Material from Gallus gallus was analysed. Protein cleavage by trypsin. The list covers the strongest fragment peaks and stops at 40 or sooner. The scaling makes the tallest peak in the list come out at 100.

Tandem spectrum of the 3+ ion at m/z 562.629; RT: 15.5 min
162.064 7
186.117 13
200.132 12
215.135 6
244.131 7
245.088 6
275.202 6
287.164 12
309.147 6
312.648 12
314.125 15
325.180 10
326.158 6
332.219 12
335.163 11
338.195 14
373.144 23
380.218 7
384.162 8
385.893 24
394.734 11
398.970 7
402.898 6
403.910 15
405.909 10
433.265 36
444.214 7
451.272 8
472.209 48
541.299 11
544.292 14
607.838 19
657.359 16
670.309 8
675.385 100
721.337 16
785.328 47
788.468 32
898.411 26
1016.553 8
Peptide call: M(+15.99)PQVPTDLLLETGKK - confident, 98%
Modifications: oxidation on M1
Formula: C74H128N18O24S
Calculated mass: 1684.9070 Da
Backbone bonds with an ion: 10 of 14
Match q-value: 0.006
Species: Gallus gallus
Precursor neutral mass: 1684.865 Da
Fragment assignments:
- y6, 675.385
- b4, 472.209
- b7, 785.328
- y4, 433.265
- y7, 788.468
- b8, 898.411
- b3, 373.144
- y11^2, 607.838
- b7-CH4SO, 721.337
- y12^2, 657.359
- int(PTD), 314.125
- y5-H2O, 544.292
- y6^2, 338.195
- int(GK), 186.117
- int(TGK), 287.164
- y3, 332.219
- p-CH4SO^3, 541.299
- y7^2, 394.734
- int(PQV), 325.180
- b6, 670.309
- y9, 1016.553
- y8^2, 451.272
- a4, 444.214
- b2, 245.088
- b3-CH4SO, 309.147
- y2, 275.202